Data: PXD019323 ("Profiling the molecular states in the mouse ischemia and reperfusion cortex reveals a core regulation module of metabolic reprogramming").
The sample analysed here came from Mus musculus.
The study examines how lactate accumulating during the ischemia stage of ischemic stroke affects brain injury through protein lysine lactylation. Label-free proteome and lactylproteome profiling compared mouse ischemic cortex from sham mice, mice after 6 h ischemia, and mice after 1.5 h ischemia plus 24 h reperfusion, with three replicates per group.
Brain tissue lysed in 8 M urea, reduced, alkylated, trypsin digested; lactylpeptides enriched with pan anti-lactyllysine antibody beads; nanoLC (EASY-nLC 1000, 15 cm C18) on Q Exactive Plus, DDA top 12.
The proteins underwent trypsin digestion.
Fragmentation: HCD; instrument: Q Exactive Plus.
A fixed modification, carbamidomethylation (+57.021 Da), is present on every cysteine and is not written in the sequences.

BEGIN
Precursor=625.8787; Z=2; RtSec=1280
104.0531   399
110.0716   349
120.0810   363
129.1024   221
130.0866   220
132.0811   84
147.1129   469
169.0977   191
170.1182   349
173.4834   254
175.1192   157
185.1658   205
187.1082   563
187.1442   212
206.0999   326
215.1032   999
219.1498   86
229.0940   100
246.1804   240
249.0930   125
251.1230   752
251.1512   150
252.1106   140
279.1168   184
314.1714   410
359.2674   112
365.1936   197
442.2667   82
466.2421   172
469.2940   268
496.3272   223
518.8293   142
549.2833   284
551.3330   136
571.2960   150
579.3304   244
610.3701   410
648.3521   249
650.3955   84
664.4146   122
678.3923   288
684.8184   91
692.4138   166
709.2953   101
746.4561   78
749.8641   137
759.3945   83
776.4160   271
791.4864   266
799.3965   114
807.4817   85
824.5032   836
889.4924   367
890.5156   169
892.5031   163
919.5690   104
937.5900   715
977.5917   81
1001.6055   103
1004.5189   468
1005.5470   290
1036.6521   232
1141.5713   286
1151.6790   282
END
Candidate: VDVLK[hydroxyisobutyryl]NHLVK, probability 0.90
Mods: hydroxyisobutyrylation on K5
Monoisotopic mass: 1249.7394 Da
Mass error: +2.7 ppm
Intensity explained: 49%
Bond coverage: 9 of 9
Protein: Serine/threonine-protein phosphatase 2B catalytic subunit beta isoform (Ppp3cb, P48453)
Position in protein: 52-61
Stretches of unproven order: none
Fragment matches: 110.0716 imm. H, 129.1024 y_1-H2O, 130.0866 y_1-NH3, 147.1129 y_1, 187.1082 a_2, 215.1032 b_2, 246.1804 y_2, 251.1512 HL internal, 252.1106 NH internal, 314.1714 b_3, 359.2674 y_3, 365.1936 NHL internal, 442.2667 LK[hydroxyisobutyryl]N internal, 466.2421 K[hydroxyisobutyryl]NH internal, 469.2940 y_7 2+, 496.3272 y_4, 518.8293 y_8 2+, 579.3304 LK[hydroxyisobutyryl]NH internal, 610.3701 y_5, 807.4817 y_6-NH3, 824.5032 y_6, 892.5031 b_7, 937.5900 y_7, 1036.6521 y_8, 1151.6790 y_9